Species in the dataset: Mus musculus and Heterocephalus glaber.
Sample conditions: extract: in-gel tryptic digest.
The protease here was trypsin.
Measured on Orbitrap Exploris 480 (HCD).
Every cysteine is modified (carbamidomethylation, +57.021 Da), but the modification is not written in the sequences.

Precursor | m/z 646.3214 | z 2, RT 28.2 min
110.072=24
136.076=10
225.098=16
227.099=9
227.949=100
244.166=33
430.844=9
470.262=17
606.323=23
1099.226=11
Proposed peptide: HSLASYYPEPK
Match confidence: 0.90
Elemental formula: C60H86N14O18; Monoisotopic mass: 1290.6245 Da; Precursor mass error: +2.9 ppm; Bond coverage: 3 of 10; Measured neutral mass: 1290.628 Da
Marked peaks: 110.072 H immonium, 136.076 Y immonium, 225.098 b2+, 244.166 y2+, 470.262 y4+